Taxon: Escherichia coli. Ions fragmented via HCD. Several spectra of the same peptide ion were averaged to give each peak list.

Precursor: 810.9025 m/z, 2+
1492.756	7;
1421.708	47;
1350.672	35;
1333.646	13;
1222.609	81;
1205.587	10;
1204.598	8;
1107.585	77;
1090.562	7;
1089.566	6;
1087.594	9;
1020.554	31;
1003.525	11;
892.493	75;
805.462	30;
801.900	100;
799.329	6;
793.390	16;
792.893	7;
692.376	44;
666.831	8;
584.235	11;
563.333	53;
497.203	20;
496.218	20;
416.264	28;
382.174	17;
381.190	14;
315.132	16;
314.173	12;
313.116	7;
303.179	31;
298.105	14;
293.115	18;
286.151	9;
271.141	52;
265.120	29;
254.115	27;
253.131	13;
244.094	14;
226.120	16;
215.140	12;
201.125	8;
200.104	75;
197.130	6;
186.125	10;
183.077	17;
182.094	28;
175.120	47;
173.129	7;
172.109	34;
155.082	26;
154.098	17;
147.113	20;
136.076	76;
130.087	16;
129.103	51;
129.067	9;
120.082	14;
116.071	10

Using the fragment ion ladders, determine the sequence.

The precursor is at m/z 810.9025, its charge is 2+, and its neutral mass is 1619.790 Da.

y ions: C-terminus first, starting mass water plus a proton (19.018):
y1 175.120: +156.102 = R
y2 303.179: +128.059 = Q
y3 416.264: +113.085 = L/I
y4 563.333: +147.069 = F
y5 692.376: +129.043 = E
y6 805.462: +113.086 = L/I
y7 892.493: +87.031 = S
y8 1020.554: +128.061 = Q
y9 1107.585: +87.031 = S
y10 1222.609: +115.024 = D
y11 1350.672: +128.063 = Q
y12 1421.708: +71.036 = A
y13 1492.756: +71.048 = A
Between the last y ion and the whole peptide (MH+): 128.04 = Q

Beginning at a proton (1.007), read the b ions from the N-terminus:
b2 200.104: +199.097 = tentatively A + Q, order unknown
b3 271.141: +71.037 = A

The spectrum is assigned to QAAQDSQSLEFLQR, calculated mass 1619.790 Da. The ladders do not distinguish L from I.

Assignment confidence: 0.99
Peak labels: 120.082 is immonium F; 172.109 is a(2); 173.129 is int(SL-CO); 175.120 is y(1); 182.094 is b(2)-H2O; 183.077 is b(2)-NH3; 200.104 is b(2); 201.125 is int(SL); 244.094 is int(QD); 253.131 is b(3)-H2O; 254.115 is b(3)-NH3; 271.141 is b(3); 286.151 is y(2)-NH3; 303.179 is y(2); 315.132 is int(AQD); 381.190 is b(4)-H2O; 382.174 is b(4)-NH3; 416.264 is y(3); 496.218 is b(5)-H2O; 497.203 is b(5)-NH3; 563.333 is y(4); 584.235 is b(6)-NH3; 666.831 is y(11)-H2O(2+); 692.376 is y(5); 799.329 is b(8)-NH3; 801.900 is p-H2O(2+); 805.462 is y(6); 892.493 is y(7); 1003.525 is y(8)-NH3; 1020.554 is y(8); 1089.566 is y(9)-H2O; 1090.562 is y(9)-NH3; 1107.585 is y(9); 1204.598 is y(10)-H2O; 1205.587 is y(10)-H2O M+1; 1222.609 is y(10); 1333.646 is y(11)-NH3; 1350.672 is y(11); 1421.708 is y(12); 1492.756 is y(13)